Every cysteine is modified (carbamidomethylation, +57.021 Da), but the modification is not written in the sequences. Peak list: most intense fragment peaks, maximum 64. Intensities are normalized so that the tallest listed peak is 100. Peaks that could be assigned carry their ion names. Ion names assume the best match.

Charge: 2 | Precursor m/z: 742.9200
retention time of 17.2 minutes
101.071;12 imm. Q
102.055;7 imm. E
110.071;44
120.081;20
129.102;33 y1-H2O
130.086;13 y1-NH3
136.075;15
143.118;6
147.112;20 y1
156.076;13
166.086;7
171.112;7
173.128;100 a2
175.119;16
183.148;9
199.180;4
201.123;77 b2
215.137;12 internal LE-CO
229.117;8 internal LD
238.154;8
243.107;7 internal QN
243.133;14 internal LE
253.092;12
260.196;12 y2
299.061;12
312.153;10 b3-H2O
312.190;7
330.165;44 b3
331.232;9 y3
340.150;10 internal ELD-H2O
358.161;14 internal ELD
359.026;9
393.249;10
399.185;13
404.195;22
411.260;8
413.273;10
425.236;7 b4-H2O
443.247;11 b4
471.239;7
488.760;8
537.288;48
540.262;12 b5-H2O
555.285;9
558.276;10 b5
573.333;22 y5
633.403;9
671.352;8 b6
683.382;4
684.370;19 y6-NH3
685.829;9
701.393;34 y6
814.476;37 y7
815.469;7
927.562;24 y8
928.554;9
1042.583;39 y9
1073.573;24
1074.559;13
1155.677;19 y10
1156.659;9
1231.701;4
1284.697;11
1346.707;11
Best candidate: SLELDLIQNQALK (almost certain)
PTMs: none
Molecular formula: C65H113N17O22
Monoisotopic mass: 1483.8246 Da
Precursor error: +0.6 ppm
Cleavages seen: 10 of 12
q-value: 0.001
Source protein: Uncharacterized protein (DDB_G0291175, Q54F09)
Position in protein: 114-126
Order taken from the database: S1-L2, N9-Q10

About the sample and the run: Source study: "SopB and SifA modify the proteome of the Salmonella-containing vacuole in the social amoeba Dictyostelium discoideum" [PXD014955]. Species listed for the study: Dictyostelium discoideum and Salmonella enterica subsp. enterica serovar Typhimurium str. 14028S. Conditions of this sample: fraction: gel slice 7. Proteolysis: trypsin. The instrument was Q Exactive, and the fragmentation method was HCD.